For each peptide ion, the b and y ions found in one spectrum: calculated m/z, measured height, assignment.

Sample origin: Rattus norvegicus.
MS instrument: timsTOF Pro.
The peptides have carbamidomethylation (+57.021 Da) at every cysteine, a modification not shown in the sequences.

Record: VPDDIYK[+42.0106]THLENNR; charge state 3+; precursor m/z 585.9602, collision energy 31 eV
(403.20, 372) "y3"
(427.18, 428) "b4"
(442.22, 614) "y7(2+)"
(527.28, 490) "y8(2+)"
(532.25, 397) "y4"
(556.27, 515) "b9(2+)"
(608.81, 552) "y9(2+)"
(645.33, 807) "y5"
(665.35, 633) "y10(2+)"
(677.34, 56) "b11(2+)"
(722.86, 652) "y11(2+)"
(780.38, 999) "y12(2+)"
(782.39, 596) "y6"
(828.90, 397) "y13(2+)"
(883.44, 174) "y7"
(974.48, 416) "b8"
(1053.54, 130) "y8"
(1216.61, 273) "y9"

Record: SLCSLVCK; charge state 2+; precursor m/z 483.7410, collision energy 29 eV
(307.14, 409) "y2"
(361.15, 493) "b3"
(406.21, 373) "y3"
(519.30, 313) "y4"
(606.33, 999) "y5"
(766.36, 999) "y6"
(820.37, 433) "b7"
(879.44, 361) "y7"

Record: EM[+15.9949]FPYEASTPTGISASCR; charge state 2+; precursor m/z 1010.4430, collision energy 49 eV
(277.09, 495) "b2"
(424.15, 999) "b3"
(580.25, 495) "y5"
(684.27, 119) "b5"
(750.36, 367) "y7"
(813.31, 275) "b6"
(851.40, 477) "y8"
(884.35, 339) "b7"
(948.46, 532) "y9"
(971.38, 504) "b8"
(1049.50, 641) "y10"
(1072.43, 467) "b9"
(1136.54, 183) "y11"
(1207.57, 403) "y12"
(1596.73, 522) "y15"

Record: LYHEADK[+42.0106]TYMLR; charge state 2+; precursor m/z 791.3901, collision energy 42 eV
(288.20, 553) "y2"
(414.21, 768) "b3"
(419.24, 999) "y3"
(543.26, 429) "b4"
(582.31, 578) "y4"
(614.29, 330) "b5"
(683.35, 421) "y5"
(729.32, 627) "b6"
(853.46, 479) "y6"
(968.49, 578) "y7"
(1000.47, 595) "b8"
(1039.52, 528) "y8"
(1168.57, 784) "y9"
(1305.63, 726) "y10"

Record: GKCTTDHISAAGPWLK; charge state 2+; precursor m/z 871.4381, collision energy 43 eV
(600.35, 549) "y5"
(663.28, 823) "b6"
(671.39, 571) "y6"
(742.42, 417) "y7"
(800.34, 494) "b7"
(829.46, 999) "y8"
(913.42, 571) "b8"
(942.54, 988) "y9"
(1000.45, 329) "b9"
(1071.49, 241) "b10"
(1079.60, 252) "y10"
(1142.53, 428) "b11"
(1194.63, 593) "y11"
(1199.55, 461) "b12"